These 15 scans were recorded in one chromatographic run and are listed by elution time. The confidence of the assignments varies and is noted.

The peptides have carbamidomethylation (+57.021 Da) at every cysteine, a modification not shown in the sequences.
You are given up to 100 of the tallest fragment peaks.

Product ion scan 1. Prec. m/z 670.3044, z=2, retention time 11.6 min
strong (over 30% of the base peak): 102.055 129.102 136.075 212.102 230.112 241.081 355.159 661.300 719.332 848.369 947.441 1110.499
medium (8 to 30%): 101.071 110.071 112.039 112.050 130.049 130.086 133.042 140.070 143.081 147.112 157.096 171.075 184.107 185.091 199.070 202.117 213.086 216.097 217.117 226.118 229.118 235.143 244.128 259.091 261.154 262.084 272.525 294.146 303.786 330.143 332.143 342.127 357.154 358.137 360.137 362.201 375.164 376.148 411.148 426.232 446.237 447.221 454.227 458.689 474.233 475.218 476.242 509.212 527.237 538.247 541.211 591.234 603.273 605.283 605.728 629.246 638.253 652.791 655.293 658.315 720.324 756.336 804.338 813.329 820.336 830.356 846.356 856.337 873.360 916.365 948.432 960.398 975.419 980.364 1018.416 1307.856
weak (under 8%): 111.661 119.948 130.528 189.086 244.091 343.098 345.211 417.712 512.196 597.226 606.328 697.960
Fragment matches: none
Hits: no peptide assigned

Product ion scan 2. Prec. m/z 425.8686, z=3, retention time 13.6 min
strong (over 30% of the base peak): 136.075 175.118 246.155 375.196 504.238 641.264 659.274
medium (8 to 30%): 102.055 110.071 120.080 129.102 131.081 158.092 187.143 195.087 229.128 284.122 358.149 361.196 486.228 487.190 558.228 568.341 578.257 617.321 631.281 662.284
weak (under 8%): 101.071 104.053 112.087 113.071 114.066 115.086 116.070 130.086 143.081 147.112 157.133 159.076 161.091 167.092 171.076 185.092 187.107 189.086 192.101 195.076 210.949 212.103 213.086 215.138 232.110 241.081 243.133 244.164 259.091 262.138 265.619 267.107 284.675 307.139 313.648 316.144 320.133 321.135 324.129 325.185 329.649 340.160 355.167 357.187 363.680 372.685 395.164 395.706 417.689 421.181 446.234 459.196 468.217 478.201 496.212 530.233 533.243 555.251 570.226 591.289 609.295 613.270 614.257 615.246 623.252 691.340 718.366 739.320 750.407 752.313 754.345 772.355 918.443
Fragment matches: none
Hits: no peptide assigned

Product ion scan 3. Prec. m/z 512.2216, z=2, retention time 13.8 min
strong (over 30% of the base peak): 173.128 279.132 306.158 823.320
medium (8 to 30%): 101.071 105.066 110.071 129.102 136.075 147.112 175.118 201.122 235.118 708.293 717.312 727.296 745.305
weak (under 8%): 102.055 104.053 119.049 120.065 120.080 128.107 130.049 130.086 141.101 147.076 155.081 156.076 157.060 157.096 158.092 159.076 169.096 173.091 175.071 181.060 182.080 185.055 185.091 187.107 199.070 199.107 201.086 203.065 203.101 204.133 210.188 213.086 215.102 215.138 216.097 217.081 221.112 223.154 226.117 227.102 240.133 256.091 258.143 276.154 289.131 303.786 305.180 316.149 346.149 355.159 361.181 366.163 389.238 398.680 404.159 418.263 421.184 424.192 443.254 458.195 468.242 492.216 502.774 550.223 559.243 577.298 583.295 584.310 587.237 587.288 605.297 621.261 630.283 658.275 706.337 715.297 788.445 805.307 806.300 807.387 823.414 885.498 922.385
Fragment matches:
102.055 immonium E
104.053 immonium M
158.092 y1-17
159.076 SA internal
173.091 AE-28 internal
173.128 a2
175.071 DS-28 internal
175.118 y1
185.055 DS-18 internal
187.107 VD-28 internal
201.086 AE internal
201.122 b2
203.065 DS internal
215.102 VD internal
289.131 y2-17
306.158 y2
316.149 b3
404.159 y3-17
421.184 y3
550.223 y4
621.261 y5
708.293 y6
805.307 y7-18
806.300 y7-17
823.320 y7
922.385 y8
Hits:
1. TVDSAEDMR (0.99)

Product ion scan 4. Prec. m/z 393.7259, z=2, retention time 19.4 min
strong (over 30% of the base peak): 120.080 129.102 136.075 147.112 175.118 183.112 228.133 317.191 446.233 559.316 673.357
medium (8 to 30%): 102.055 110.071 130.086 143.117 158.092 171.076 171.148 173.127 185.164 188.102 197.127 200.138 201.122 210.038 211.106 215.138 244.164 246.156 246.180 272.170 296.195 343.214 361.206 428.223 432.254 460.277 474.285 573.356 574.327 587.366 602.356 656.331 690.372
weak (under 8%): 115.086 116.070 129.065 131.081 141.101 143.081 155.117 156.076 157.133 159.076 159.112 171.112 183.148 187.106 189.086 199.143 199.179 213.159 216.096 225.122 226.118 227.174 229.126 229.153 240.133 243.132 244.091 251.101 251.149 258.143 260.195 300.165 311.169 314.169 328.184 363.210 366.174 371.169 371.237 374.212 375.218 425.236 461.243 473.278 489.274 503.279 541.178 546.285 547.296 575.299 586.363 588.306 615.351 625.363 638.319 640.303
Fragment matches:
102.055 immonium E
158.092 y1-17
175.118 y1
200.138 a2
211.106 b2-17
228.133 b2
229.126 y2-17
246.156 y2
300.165 y3-17
314.169 IEA internal
317.191 y3
428.223 y4-18
446.233 y4
559.316 y5
656.331 y6-17
673.357 y6
Hits:
1. LNIEAAR (0.99)

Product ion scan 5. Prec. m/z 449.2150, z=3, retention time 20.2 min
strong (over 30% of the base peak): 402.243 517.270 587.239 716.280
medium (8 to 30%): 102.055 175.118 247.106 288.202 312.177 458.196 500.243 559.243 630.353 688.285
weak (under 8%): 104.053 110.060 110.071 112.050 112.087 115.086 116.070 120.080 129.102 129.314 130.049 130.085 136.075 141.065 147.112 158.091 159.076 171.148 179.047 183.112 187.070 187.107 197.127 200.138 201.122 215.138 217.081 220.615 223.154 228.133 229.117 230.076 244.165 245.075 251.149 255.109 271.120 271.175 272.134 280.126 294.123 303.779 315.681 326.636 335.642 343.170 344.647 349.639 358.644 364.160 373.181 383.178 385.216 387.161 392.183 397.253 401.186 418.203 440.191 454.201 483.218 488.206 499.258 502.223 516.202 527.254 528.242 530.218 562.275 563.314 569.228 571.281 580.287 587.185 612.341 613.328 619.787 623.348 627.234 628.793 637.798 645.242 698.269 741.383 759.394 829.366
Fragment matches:
102.055 immonium E
112.087 immonium R-17
158.091 y1-17
159.076 a2
175.118 y1
187.070 b2
200.138 NL-28 internal
201.122 ID-28 internal
217.081 DE-28 internal
228.133 NL internal
229.117 ID internal
230.076 DN internal
245.075 DE internal
271.175 y2-17
272.134 DR internal
288.202 y2
294.123 b5^2+
315.681 y5^2+
343.170 b3
349.639 b6-18^2+
358.644 b6^2+
385.216 y3-17
387.161 DRD internal
402.243 y3
440.191 b4-18
458.196 b4
499.258 y4-18
500.243 y4-17
516.202 DRDE internal
517.270 y4
530.218 RDEE internal
559.243 a5
569.228 b5-18
571.281 y9-18^2+
580.287 y9^2+
587.239 b5
612.341 y5-18
613.328 y5-17
628.793 y10-18^2+
630.353 y5
637.798 y10^2+
688.285 a6
698.269 b6-18
716.280 b6
741.383 y6-18
759.394 y6
829.366 b7
Hits:
1. ADRDEEIDNLR (0.99)

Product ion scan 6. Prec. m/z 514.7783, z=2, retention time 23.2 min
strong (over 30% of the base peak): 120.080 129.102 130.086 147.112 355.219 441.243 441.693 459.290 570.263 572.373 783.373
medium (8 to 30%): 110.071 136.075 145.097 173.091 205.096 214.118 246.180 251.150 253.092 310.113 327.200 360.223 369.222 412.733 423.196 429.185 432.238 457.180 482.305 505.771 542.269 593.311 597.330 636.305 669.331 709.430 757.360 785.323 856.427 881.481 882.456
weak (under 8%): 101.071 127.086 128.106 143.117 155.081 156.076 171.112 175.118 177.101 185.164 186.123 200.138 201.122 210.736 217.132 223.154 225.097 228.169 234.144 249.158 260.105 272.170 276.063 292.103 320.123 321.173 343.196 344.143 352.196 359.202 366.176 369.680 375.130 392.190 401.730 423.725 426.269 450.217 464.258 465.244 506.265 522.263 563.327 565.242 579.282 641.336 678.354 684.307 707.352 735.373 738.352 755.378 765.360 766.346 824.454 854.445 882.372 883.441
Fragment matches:
110.071 immonium H
120.080 immonium F
129.102 y1-18
130.086 y1-17
147.112 y1
177.101 a2
186.123 VN-28 internal
205.096 b2
214.118 VN internal
223.154 HL-28 internal
225.097 DH-28 internal
228.169 y2-18
246.180 y2
251.150 HL internal
253.092 DH internal
310.113 GDH internal
320.123 b3
327.200 LVN internal
343.196 y3-17
355.219 y6^2+
360.223 y3
366.176 DHL internal
392.190 b7^2+
412.733 y7^2+
423.196 GDHL internal
426.269 LVNV internal
429.185 a4
432.238 y8-18^2+
441.243 y8^2+
457.180 b4
459.290 y4
464.258 HLVN internal
465.244 DHLV internal
505.771 precursor-18^2+
506.265 precursor-17^2+
542.269 a5
570.263 b5
572.373 y5
641.336 a6
669.331 b6
709.430 y6
755.378 a7
765.360 b7-18
766.346 b7-17
783.373 b7
824.454 y7
881.481 y8
Hits:
1. FGDHLVNVK (0.99)

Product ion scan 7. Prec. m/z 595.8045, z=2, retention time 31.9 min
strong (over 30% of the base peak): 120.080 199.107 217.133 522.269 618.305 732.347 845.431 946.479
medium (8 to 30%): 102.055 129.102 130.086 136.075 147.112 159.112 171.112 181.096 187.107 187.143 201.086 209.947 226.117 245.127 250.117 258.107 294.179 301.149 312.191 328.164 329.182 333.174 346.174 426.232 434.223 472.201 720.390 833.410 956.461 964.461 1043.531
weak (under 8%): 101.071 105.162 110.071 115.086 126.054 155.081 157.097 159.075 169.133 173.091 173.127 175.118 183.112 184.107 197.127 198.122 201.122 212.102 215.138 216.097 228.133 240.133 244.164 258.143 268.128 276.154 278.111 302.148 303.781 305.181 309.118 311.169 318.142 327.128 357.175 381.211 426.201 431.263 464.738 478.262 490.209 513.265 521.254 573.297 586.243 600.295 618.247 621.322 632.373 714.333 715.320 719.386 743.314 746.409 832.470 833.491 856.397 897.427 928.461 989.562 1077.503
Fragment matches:
102.055 immonium E
120.080 immonium F
129.102 y1-18
130.086 y1-17
147.112 y1
159.075 TG internal
171.112 PT-28 internal
181.096 PT-18 internal
184.107 NP-28 internal
187.143 TI-28 internal
197.127 TI-18 internal
199.107 PT internal
212.102 NP internal
215.138 TI internal
217.133 a2
228.133 IN internal
245.127 b2
258.143 y2-18
276.154 y2
294.179 PTI-18 internal
311.169 TIN-18 internal
312.191 PTI internal
328.164 b3-18
329.182 TIN internal
333.174 y3
346.174 b3
426.232 PTIN internal
434.223 y4
464.738 y9-18^2+
472.201 PSTGE internal
513.265 y10-18^2+
521.254 y5
522.269 y10^2+
573.297 b5
600.295 y6-18
618.305 y6
714.333 y7-18
715.320 y7-17
732.347 y7
845.431 y8
928.461 y9-18
946.479 y9
1043.531 y10
Hits:
1. FPTINPSTGEK (0.99)

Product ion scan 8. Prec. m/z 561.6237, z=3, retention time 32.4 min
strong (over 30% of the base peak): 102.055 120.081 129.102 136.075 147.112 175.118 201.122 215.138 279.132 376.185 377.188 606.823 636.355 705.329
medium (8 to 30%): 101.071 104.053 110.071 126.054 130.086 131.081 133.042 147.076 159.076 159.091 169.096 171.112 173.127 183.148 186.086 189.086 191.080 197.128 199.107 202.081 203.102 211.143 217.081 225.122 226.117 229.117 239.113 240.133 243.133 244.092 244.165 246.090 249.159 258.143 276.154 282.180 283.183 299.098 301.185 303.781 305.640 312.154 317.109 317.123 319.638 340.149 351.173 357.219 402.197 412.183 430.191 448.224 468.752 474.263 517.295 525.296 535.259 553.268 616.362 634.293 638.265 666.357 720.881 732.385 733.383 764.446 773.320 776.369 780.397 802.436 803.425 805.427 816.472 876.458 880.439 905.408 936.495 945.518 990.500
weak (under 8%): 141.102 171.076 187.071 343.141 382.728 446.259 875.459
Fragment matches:
102.055 immonium E
110.071 immonium H
129.102 y1-18
130.086 y1-17
133.042 immonium C(cam)
147.112 y1
226.117 b2-18
258.143 y2-18
276.154 y2
319.638 b5^2+
446.259 y4
517.295 y5
616.362 y6
638.265 b5
816.472 y8
945.518 y9
Hits:
1. KDCPHVESLVAGIEK as its M+1 isotope (0.90)

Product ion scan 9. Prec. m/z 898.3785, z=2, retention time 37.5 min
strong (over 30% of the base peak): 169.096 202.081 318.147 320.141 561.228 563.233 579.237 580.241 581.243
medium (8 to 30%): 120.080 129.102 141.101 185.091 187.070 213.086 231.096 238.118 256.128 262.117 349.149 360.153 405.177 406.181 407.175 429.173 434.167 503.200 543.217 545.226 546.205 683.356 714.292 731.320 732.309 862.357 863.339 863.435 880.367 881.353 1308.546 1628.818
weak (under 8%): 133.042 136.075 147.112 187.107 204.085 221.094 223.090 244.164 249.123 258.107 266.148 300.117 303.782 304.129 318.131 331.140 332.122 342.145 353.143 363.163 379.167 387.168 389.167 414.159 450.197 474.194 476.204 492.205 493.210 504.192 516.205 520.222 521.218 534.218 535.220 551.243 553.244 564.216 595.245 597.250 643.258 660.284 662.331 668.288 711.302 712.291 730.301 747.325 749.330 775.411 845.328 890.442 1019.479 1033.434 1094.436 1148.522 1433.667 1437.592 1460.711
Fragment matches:
129.102 y1-18
133.042 immonium C(cam)
147.112 y1
187.070 b2
244.164 y2
258.107 b3
662.331 y6
775.411 y7
890.442 y8
1019.479 y9
1148.522 y10
1308.546 y11
1437.592 y12
Hits:
1. DAATECQ(+0.98)EDLTSETPK (0.90)

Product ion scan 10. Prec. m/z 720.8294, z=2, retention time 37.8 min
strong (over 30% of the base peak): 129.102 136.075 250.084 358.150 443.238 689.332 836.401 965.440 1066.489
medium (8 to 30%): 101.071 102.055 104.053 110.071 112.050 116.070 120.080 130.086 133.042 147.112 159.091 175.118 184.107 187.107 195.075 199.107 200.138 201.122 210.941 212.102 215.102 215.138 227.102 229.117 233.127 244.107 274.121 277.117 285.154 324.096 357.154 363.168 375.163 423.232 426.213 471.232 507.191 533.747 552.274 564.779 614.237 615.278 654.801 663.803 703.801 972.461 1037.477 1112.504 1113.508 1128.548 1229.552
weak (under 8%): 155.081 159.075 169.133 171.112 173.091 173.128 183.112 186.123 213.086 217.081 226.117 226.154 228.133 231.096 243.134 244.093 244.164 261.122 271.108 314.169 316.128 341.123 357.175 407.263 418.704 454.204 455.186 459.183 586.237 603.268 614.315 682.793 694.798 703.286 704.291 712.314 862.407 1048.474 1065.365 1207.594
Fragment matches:
102.055 immonium E
110.071 immonium H
120.080 immonium F
136.075 immonium Y
175.118 y1
184.107 a2
195.075 b2-17
212.102 b2
357.154 b3-18
375.163 b3
418.704 y6^2+
423.232 y3
459.183 b4-17
533.747 y8^2+
552.274 y4
615.278 y9^2+
654.801 y10-18^2+
663.803 y10^2+
689.332 y5
712.314 precursor-17^2+
836.401 y6
965.440 y7
1048.474 y8-18
1066.489 y8
1229.552 y9
Hits:
1. NPYTEFHEFTR (0.99)

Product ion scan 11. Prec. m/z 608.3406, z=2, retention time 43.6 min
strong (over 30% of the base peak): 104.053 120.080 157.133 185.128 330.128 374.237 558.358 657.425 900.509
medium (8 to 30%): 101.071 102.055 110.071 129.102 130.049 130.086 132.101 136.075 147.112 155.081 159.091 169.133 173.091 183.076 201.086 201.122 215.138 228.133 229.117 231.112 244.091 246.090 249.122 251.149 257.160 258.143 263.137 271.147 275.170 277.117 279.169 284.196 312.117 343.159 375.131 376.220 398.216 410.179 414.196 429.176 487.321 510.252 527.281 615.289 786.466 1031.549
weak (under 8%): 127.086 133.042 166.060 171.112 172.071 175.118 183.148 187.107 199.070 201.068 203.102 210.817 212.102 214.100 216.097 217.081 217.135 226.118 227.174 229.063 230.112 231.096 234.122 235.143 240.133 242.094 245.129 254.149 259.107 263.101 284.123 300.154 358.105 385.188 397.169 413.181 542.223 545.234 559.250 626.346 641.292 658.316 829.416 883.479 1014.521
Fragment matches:
101.071 immonium Q
102.055 immonium E
104.053 immonium M
129.102 y1-18
130.086 y1-17
147.112 y1
157.133 a2
185.128 b2
257.160 y2-18
258.143 y2-17
275.170 y2
284.196 VAL internal
300.154 EVA internal
343.159 NEV internal
374.237 y3
375.131 MNE internal
413.181 b4-17
414.196 NEVA internal
487.321 y4
542.223 b5-17
558.358 y5
559.250 b5
641.292 b6-17
657.425 y6
658.316 b6
786.466 y7
883.479 y8-17
900.509 y8
1014.521 y9-17
1031.549 y9
Hits:
1. ALMNEVALVQK (0.99)

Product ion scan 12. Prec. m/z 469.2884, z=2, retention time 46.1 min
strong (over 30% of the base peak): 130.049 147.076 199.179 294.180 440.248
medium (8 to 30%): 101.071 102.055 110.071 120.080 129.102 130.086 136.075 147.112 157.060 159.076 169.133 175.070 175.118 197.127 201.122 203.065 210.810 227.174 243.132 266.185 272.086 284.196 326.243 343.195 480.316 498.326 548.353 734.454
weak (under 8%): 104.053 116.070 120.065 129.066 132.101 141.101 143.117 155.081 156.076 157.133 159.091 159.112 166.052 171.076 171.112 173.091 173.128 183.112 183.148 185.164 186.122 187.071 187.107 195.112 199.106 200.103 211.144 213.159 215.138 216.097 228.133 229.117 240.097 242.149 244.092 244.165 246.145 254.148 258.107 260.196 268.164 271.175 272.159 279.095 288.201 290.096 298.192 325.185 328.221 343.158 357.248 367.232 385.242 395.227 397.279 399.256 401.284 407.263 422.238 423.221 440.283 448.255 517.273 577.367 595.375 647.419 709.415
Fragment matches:
101.071 immonium Q
129.066 y1-18
130.049 y1-17
143.117 VA-28 internal
147.076 y1
155.081 AT-18 internal
169.133 PV-28 internal
171.112 VA internal
173.091 AT internal
185.164 IV-28 internal
195.112 PP internal
197.127 PV internal
199.106 TP internal
199.179 a2
213.159 IV internal
227.174 b2
228.133 y2-18
229.117 y2-17
246.145 y2
254.148 VAT-18 internal
272.159 VAT internal
284.196 IVA internal
294.180 PPV internal
325.185 y3-18
326.243 b3
343.195 y3
385.242 IVAT internal
395.227 TPPV internal
397.279 b4
422.238 y4-18
423.221 y4-17
440.248 y4
480.316 b5-18
498.326 b5
577.367 b6-18
595.375 b6
Hits:
1. IIVATPPVQ (0.99)

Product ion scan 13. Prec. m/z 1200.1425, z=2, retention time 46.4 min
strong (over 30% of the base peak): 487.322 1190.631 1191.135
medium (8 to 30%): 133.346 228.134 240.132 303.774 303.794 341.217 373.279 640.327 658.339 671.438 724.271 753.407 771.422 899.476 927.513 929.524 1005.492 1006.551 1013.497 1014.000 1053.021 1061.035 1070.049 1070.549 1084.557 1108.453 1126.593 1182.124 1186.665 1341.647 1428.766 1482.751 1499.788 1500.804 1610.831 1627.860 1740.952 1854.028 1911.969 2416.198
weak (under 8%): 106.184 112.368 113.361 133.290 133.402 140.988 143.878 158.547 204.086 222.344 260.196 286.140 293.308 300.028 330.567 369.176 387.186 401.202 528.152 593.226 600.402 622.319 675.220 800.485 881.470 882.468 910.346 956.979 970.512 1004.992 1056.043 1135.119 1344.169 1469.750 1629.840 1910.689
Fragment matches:
228.134 IN internal
240.132 b2-18
260.196 y2
341.217 INI internal
369.176 b3-18
373.279 y3
387.186 b3
401.202 ESAL internal
487.322 y4
600.402 y5
640.327 b6-18
658.339 b6
671.438 y6
753.407 b7-18
771.422 b7
800.485 y7
881.470 b8-18
882.468 b8-18 M+1
899.476 b8
927.513 y16^2+
929.524 y8
970.512 b9
1004.992 b18-17^2+
1005.492 b18-17^2+ M+1
1006.551 y18^2+
1013.497 b18^2+
1014.000 b18^2+ M+1
1061.035 b19-18^2+
1070.049 b19^2+
1070.549 b19^2+ M+1
1084.557 b10
1126.593 b20^2+
1135.119 y20^2+
1186.665 y10
1190.631 precursor-18^2+
1191.135 precursor-17^2+
1341.647 b12
1428.766 y12
1469.750 b13
1499.788 y13
1500.804 y13 M+1
1610.831 y14-17
1627.860 y14
1740.952 y15
1854.028 y16
1911.969 b17
Hits:
1. EKESALLQANQEKEEAINILK as its M+1 isotope (0.99)

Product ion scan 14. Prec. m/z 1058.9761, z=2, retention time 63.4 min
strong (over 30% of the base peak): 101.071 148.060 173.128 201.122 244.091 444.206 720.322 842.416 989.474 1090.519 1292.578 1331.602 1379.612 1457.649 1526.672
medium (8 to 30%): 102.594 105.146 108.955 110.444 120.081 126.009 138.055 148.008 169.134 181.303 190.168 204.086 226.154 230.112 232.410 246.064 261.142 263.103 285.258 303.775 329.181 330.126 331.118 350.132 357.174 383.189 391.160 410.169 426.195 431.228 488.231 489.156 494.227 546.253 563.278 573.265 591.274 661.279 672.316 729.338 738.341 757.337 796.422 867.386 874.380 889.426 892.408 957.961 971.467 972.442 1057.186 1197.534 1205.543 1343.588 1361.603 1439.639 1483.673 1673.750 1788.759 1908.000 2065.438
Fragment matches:
101.071 immonium Q
120.081 immonium F
148.060 y1
173.128 a2
201.122 b2
226.154 PK internal
244.091 QD internal
261.142 y2
263.103 DF internal
329.181 b3
357.174 LQD internal
391.160 QDF internal
410.169 DFF internal
426.195 b4-18
444.206 b4
488.231 y5-18
563.278 a5
573.265 b5-18
591.274 b5
672.316 PKEEST internal
738.341 b6
971.467 y9-18
972.442 y9-17
989.474 y9
1090.519 y10
1205.543 y11
1292.578 y12
1361.603 y13-18
1379.612 y13
1526.672 y14
1673.750 y15
1788.759 y16
Hits:
1. SLQDFFSSDTPKEESTGLE (0.99)

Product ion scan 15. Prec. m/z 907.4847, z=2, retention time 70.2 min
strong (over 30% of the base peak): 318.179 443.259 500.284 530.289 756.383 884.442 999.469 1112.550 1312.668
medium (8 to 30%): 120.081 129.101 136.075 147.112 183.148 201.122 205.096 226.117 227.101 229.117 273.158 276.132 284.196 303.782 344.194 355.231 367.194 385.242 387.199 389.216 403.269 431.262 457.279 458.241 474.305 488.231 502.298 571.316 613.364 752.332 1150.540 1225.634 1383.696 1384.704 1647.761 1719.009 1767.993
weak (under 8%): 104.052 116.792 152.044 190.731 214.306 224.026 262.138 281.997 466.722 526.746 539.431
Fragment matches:
120.081 immonium F
129.101 y1-18
147.112 y1
201.122 y2-17
205.096 b2
226.117 PQ internal
227.101 PE internal
229.117 ID internal
284.196 GLL internal
318.179 b3
355.231 GLLA internal
385.242 LLAS internal
403.269 a4
431.262 b4
443.259 y4
474.305 a5
502.298 b5
530.289 y5
571.316 b6-18
756.383 y7
884.442 y9
999.469 y10
1112.550 y11
1225.634 y12
1312.668 y13
1383.696 y14
1384.704 y14 M+1
Hits:
1. FGLLASIIDGAPESPQAK (0.99)

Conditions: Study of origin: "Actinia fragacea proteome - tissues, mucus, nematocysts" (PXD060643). Biological source: Actinia fragacea. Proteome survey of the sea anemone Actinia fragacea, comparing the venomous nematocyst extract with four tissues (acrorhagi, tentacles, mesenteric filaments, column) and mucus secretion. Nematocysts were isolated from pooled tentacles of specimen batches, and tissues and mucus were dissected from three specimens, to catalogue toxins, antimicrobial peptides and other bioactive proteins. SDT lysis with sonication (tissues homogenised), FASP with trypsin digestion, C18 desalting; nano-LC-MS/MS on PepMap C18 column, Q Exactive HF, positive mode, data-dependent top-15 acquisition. Sample conditions: extract: SDT buffer protein extract, trypsin digest. Digestion protease: trypsin. Mass spectrometer Q Exactive HF, fragmentation HCD.